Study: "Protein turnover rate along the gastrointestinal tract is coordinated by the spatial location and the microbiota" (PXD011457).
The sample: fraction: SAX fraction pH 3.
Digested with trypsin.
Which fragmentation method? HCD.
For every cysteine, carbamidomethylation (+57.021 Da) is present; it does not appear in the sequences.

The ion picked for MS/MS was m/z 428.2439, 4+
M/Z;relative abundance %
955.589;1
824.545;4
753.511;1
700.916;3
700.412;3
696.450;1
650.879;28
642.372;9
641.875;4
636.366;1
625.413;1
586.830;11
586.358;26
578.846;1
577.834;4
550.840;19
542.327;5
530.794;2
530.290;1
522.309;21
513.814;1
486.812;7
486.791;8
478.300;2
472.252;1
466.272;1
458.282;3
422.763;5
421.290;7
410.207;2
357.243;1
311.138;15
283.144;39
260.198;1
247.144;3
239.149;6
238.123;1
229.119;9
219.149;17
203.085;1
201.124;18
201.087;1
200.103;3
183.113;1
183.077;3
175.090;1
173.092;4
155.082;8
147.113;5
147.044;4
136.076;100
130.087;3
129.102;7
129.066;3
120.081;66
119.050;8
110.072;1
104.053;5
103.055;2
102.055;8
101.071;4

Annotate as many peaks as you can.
{"y1 +K": 147.11, "y2 +L": 260.20, "y7 2+": 421.29, "y8 2+ +M": 486.81, "y10 2+ +GA": 550.84, "y11 2+ +A": 586.36, "y12 2+ +E": 650.88, "y13 2+ +V": 700.41, "b2 +YF": 311.14, "b3 +V": 410.21, "y1-H2O": 129.10, "y1-NH3": 130.09, "y6-NH3": 753.51, "y7-NH3": 824.55, "y8-NH3": 955.59, "y8-NH3 2+": 478.30, "y9-NH3 2+": 513.81, "y10-NH3 2+": 542.33, "y12-H2O 2+": 641.88, "y12-NH3 2+": 642.37, "a2": 283.14, "int(AG-CO)": 101.07, "int(AG)": 129.07, "int(EA-CO)": 173.09, "int(AM-CO)": 175.09, "int(EA-H2O)": 183.08, "int(AGA)": 200.10, "int(EA)": 201.09, "int(VE-CO)": 201.12, "int(AM)": 203.09, "int(FV-CO)": 219.15, "int(VE)": 229.12, "int(FV)": 247.14, "immonium E": 102.06, "immonium M": 104.05, "immonium F": 120.08, "immonium Y": 136.08, "y13 2+ M+1": 700.92}

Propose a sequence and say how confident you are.
YFVEAGAMAVRRVLK (near certain)